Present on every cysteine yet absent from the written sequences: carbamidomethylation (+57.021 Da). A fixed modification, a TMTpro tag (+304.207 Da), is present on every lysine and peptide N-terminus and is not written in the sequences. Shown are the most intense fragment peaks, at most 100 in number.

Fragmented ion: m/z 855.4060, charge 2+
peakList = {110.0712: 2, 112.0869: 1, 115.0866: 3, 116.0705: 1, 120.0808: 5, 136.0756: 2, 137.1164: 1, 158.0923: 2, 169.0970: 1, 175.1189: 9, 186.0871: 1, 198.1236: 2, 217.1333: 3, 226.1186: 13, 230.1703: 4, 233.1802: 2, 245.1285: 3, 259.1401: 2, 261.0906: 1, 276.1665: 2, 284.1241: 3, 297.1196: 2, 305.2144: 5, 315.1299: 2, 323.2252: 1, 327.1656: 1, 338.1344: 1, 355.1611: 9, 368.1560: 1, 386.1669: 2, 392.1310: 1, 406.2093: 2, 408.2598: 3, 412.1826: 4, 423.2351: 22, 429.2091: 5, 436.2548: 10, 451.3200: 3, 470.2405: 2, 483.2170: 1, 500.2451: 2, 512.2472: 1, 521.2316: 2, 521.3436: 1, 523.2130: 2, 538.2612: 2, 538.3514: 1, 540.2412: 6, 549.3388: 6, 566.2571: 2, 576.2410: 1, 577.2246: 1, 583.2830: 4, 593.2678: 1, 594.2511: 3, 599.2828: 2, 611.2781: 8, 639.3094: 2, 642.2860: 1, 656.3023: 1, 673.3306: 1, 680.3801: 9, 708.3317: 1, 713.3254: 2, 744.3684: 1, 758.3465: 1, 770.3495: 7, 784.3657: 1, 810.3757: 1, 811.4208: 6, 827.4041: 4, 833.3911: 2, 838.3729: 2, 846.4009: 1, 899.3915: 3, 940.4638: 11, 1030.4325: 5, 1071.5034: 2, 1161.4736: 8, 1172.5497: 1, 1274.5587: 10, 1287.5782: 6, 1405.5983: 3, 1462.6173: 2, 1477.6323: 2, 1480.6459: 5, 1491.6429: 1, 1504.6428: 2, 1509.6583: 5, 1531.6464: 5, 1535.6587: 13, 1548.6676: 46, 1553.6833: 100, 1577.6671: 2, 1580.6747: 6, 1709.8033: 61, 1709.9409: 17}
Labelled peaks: {"y1 +R": 175.12, "y2 +T": 276.17, "y3 +F": 423.24, "y4 +D": 538.26, "y5 +T": 639.31, "y6 +M": 770.35, "y7 +E": 899.39, "y8 +M": 1030.43, "y9 +M": 1161.47, "y10 +I": 1274.56, "b1 +M": 436.25, "b2 +I": 549.34, "b3 +M": 680.38, "b4 +M": 811.42, "b5 +E": 940.46, "b6 +M": 1071.50, "b7 +T": 1172.55, "b8 +D": 1287.58, "y1-NH3": 158.09, "y2-NH3": 259.14, "y3-NH3": 406.21, "y4-NH3": 521.23, "a1": 408.26, "a2": 521.34, "precursor-H2O(2+)": 846.40, "precursor": 1709.80, "int(MME)": 392.13, "imm. R-NH3": 112.09, "imm. F": 120.08, "whole tag": 305.21}
Proposed sequence: MIMMEMTDFTR - 99%
Elemental formula: C66[13C]7H121N15[15N]2O21S4; Calculated mass: 1708.7981 Da; Mass error: -0.4 ppm; Explained intensity: 38%; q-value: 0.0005; Measured neutral mass: 1708.797 Da; Termini: one end was not made by the enzyme; Order not fixed by the main ion series: none

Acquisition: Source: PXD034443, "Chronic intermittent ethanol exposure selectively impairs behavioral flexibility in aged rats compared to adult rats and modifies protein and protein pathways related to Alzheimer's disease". The material is from Rattus norvegicus. The sample: material: hippocampus; time: young adult (8 weeks old at start); tmt mix: ethanol gavage and water gavage rats; fraction: 9. Proteins were subjected to digestion with trypsin. The mass spectrometer used for acquisition was Q Exactive HF.